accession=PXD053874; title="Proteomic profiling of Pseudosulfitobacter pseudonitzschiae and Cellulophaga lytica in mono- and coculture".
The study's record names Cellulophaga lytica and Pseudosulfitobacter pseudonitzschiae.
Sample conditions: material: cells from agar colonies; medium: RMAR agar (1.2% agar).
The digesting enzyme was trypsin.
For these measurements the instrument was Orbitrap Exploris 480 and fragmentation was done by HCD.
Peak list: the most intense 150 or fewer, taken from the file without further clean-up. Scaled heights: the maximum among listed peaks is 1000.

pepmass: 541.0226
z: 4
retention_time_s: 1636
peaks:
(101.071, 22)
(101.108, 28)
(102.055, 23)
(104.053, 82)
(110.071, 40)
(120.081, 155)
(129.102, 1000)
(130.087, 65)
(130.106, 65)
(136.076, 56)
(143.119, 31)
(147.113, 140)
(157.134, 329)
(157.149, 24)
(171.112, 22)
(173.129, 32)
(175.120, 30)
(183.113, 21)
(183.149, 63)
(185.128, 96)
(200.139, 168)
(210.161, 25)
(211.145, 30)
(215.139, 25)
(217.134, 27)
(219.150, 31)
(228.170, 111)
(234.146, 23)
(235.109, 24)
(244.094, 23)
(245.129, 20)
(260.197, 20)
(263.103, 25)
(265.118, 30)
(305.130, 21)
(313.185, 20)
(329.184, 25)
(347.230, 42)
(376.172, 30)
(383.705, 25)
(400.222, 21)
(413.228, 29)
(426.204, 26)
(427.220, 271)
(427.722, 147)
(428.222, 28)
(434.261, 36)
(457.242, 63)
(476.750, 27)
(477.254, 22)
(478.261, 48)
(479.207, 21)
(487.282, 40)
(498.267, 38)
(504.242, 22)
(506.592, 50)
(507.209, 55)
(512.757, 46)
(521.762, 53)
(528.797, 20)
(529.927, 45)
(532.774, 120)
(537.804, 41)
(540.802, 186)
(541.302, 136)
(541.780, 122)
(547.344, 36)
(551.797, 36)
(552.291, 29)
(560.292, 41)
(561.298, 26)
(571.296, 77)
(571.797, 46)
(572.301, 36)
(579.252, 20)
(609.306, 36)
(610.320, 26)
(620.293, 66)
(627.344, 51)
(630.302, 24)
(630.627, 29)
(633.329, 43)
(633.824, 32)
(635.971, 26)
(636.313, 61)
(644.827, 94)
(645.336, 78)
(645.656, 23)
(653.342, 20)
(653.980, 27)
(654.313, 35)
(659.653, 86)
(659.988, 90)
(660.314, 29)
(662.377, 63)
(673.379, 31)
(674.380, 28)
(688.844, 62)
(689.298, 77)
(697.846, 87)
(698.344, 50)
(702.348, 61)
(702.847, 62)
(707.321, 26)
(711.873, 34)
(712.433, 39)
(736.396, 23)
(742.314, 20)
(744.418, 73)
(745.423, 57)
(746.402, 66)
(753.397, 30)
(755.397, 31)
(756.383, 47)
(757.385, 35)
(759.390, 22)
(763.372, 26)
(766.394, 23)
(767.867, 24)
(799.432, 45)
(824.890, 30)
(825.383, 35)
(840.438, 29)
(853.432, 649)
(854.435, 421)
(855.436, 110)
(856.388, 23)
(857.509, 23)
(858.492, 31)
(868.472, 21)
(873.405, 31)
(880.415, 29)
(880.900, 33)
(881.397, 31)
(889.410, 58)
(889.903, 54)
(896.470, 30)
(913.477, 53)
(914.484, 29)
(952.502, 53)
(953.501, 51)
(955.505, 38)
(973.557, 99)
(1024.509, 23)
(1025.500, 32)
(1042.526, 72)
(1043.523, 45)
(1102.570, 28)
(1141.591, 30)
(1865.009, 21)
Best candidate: ALAKENMDFVENHDLSSLK
Estimated probability: 0.99
Modified residues: none | Bond coverage: 17 of 18 | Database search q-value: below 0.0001 | Protein: Acetate--CoA ligase (Celly_1908, F0RCN4) | Protein positions: 349-367 | Measured neutral mass: 2160.061 Da
Interpreted peaks:
* 101.11 = imm(K)
* 102.06 = imm(E)
* 104.05 = imm(M)
* 110.07 = imm(H)
* 120.08 = imm(F)
* 129.10 = y1-H2O
* 130.09 = y1-NH3
* 130.11 = y1-H2O M+1
* 147.11 = y1
* 157.13 = a2
* 185.13 = b2
* 228.17 = a3
* 260.20 = y2
* 329.18 = internal AKE
* 347.23 = y3
* 400.22 = y7 2+
* 434.26 = y4
* 457.24 = y8 2+
* 512.76 = y9-H2O 2+
* 521.76 = y9 2+
* 547.34 = y5
* 571.30 = y10 2+
* 571.80 = y10 2+ M+1
* 572.30 = y10 2+ M+2
* 610.32 = b6-NH3
* 627.34 = b6
* 635.97 = y16 3+
* 636.31 = y11-NH3 2+
* 644.83 = y11 2+
* 659.65 = y17 3+
* 659.99 = y17 3+ M+1
* 662.38 = y6
* 702.35 = y12 2+
* 702.85 = y12 2+ M+1
* 767.87 = y13 2+
* 799.43 = y7
* 824.89 = y14 2+
* 856.39 = b8-NH3
* 873.41 = b8
* 880.42 = y15-H2O 2+
* 880.90 = y15-NH3 2+
* 881.40 = y15-NH3 2+ M+1
* 889.41 = y15 2+
* 913.48 = y8
* 914.48 = y8 M+1
* 1024.51 = y9-H2O
* 1025.50 = y9-NH3
* 1042.53 = y9
* 1043.52 = y9 M+1
* 1141.59 = y10